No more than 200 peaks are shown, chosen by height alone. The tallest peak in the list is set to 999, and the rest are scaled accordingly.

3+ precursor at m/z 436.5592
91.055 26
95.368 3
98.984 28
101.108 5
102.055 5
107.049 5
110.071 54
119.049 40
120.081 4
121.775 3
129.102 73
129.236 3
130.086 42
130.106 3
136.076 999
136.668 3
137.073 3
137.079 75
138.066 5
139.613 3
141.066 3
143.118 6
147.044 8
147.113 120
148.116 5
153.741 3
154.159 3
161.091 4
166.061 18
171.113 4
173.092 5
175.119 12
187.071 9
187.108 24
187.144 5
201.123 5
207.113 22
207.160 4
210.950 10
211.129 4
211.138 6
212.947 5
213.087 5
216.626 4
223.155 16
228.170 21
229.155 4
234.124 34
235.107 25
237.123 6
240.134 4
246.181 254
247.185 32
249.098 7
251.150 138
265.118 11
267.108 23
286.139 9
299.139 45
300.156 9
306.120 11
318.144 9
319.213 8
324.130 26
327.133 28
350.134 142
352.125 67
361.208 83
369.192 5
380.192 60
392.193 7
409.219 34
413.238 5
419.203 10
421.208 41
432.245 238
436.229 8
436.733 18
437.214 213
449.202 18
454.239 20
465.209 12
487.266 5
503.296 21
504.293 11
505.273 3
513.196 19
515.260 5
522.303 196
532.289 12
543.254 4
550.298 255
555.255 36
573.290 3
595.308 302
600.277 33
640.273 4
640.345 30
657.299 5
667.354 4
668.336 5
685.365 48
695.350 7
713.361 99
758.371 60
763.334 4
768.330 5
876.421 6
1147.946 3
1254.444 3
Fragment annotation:
Imm-K	101.108
Imm-E	102.055
Imm-H	110.071
y1-H2O+	129.102
y1-NH3+	130.086
y1-H2O+ 13C	130.106
Imm-Y	136.076
Imm-Y 13C	137.079
int GI-CO	143.118
y1+	147.113
y1+ 13C	148.116
int GI	171.113
int EG	187.071
int YA-CO	207.113
y4++	216.626
a2+	223.155
y2-H2O+	228.170
y2-NH3+	229.155
int YA	235.107
y2+	246.181
y2+ 13C	247.185
int HE-H2O	249.098
b2+	251.150
int HE	267.108
int ADV	286.139
int YY-CO	299.139
int EGI	300.156
int HEG-H2O	306.120
int HEG	324.130
int YY	327.133
int YAD	350.134
y3+	361.208
b3+	380.192
b4-H2O+	419.203
y4+	432.245
int HEGI	437.214
int YADV	449.202
int YYAD	513.196
a5+	522.303
b5-H2O+	532.289
b5+	550.298
y5+	595.308
a6+	685.365
b6-H2O+	695.350
b6+	713.361
y6+	758.371
b7+	876.421
What it could be:
1) LHEGIYYADVK 99%
Modified residues: none; Calculated monoisotopic mass: 1306.6558 Da; Precursor error: +0.0 ppm; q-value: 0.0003; Species: Nitrososphaera viennensis; Residues the ladder does not order: L1-H2, G4-I5

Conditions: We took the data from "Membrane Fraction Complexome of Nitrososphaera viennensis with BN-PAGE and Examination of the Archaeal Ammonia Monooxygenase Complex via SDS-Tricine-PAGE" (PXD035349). The sample analysed here came from Nitrososphaera viennensis EN76. Cleaved with trypsin. The instrument in this experiment was Q Exactive HF. Multiply charged fragments may be listed at their singly charged m/z, since the data were charge-deconvoluted.